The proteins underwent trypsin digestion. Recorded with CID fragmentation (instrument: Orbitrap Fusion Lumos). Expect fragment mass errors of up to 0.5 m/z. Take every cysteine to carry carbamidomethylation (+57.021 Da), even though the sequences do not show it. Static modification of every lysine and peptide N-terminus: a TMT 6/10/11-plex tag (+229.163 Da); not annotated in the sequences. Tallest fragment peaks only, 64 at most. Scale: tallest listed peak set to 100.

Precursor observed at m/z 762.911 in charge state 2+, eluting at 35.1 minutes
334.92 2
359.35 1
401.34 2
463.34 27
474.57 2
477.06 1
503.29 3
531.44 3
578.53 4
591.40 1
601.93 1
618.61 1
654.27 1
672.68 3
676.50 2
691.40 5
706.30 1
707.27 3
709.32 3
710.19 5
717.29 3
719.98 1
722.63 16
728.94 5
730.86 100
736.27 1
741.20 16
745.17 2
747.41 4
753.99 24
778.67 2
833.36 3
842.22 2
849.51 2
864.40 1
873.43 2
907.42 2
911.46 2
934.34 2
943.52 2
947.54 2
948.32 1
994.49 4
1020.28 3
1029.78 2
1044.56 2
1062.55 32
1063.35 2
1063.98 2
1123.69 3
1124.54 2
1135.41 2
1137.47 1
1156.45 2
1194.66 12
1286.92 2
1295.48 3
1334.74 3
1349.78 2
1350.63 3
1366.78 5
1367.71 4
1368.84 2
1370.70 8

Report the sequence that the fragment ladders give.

The precursor ion at m/z 762.911 carries charge 2+, so its neutral mass is 1523.807 Da.

y ions read from the C-terminal end; the starting point is water plus a proton (19.018):
y2 463.34: +444.32 = a gap that may be K(+229.16) + S (this step gives no order)
y3 578.53: +115.19 = D
y4 691.40: +112.87 = L/I
y 994.49: +303.09 = a gap that may be F + R, or M(+15.99) + R (this step gives no order)
y 1123.69: +129.20 = E
y 1194.66: +70.97 = A
Interval from the last y ion to the full peptide (MH+): 330.15 = T with the terminal +229.16

b series from the N-terminal end, starting value H+ (1.007):
b 531.44: +530.43 = a gap that may be D + W, after taking off the terminal +229.16 (this step gives no order)
b 747.41: +215.97 = a gap that may be D + T, or E + S (this step gives no order)
b 947.54: +200.13 = a gap that may be A + E, or L/I + S, or T + V (this step gives no order)
b 1062.55: +115.01 = D
Between the last b ion and the whole peptide (MH+ - H2O): 444.25 = a gap that may be K(+229.16) + S (this step gives no order)

Given the precursor mass, the b ion at 747.41 and the y ion at 691.40 break bonds that are 87.01 apart: S

That gives TAE{215.97}SLD{444.32}; these steps do not settle the rest. Each L may be isoleucine.

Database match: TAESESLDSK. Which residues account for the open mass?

215.97 Da is SE, whose residues add up to 216.075.
444.32 Da is SK[+229.1629], whose residues add up to 444.290.
Calculated mass 1523.808 Da; observed 1523.807 Da.

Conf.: 0.99
Fragment annotation:
- y2, 463.34
- y3, 578.53
- y4, 691.40
- y7, 994.49
- y8, 1123.69
- y9, 1194.66
- b3, 531.44
- b5, 747.41
- b7, 947.54
- b8, 1062.55
- b8-H2O, 1044.56
- a3, 503.29
- p-H2O(2+), 753.99
- y8 13C, 1124.54